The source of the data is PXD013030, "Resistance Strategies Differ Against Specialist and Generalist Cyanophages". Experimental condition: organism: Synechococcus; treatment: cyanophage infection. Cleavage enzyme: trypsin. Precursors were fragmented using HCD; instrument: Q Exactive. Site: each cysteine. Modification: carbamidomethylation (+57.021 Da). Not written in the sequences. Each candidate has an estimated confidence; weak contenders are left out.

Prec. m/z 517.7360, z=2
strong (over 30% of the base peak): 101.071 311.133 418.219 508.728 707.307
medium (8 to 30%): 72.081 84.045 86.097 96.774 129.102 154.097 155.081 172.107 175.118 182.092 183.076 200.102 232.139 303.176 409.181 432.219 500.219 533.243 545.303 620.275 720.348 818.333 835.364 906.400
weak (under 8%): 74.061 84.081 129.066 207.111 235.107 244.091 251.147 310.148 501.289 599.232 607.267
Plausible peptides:
- QAQSSDWGR	0.99
PTMs: none
Bonds covered: 8 of 8
Precursor neutral mass: 1033.457 Da
Stretches of unproven order: none
Peak labels: {"immonium Q-NH3": 84.045, "a1": 101.071, "a2": 172.107, "y1": 175.118, "b2-H2O": 182.092, "b2-NH3": 183.076, "b2": 200.102, "y2": 232.139, "b3-H2O": 310.148, "b3-NH3": 311.133, "y7-H2O++": 409.181, "y3": 418.219, "p-H2O++": 508.728, "y4": 533.243, "y5": 620.275, "y6": 707.307, "y7-NH3": 818.333, "y7": 835.364, "y8": 906.400}